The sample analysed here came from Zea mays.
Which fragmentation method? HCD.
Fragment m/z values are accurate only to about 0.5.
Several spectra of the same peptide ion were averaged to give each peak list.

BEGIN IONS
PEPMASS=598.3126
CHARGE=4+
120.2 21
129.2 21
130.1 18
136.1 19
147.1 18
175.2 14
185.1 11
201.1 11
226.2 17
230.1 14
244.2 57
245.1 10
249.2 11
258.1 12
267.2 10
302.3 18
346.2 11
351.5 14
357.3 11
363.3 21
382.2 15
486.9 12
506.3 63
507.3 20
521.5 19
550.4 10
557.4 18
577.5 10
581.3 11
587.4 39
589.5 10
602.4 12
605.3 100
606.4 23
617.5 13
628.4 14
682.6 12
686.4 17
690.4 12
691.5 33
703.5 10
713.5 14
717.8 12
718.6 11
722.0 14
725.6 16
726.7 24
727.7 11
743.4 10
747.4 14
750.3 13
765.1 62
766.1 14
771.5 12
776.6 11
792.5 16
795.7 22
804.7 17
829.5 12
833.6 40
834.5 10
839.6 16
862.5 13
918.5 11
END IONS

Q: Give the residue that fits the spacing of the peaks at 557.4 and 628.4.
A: Observed difference: 71.0. Matching residue: alanine (A). Residue mass: 71.0.

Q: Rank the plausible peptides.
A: FRSDVPC[Carbamidomethyl]PPSHTAVGGPASLLPK
Confidence: 99%

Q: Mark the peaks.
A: {"y1": 147.1, "y2": 244.2, "y3": 357.3, "y5": 557.4, "y6": 628.4, "y7": 725.6, "y9": 839.6, "y16++": 765.1, "b4": 506.3, "b5": 605.3, "b7": 862.5, "b12++": 691.5, "b14++": 776.6, "b16++": 833.6, "y1-H2O": 129.2, "y2-H2O": 226.2, "b5-H2O": 587.4, "a3 or y7++": 363.3, "b4 isotope": 507.3, "b5 isotope": 606.4}

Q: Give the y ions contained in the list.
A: y1, y2, y3, y5, y6, y7, y9 and y16.

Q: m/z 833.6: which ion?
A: The signal at m/z 833.6 is annotated b16++: the first 16 residues (FRSDVPCPPSHTAVGG), charge 2+.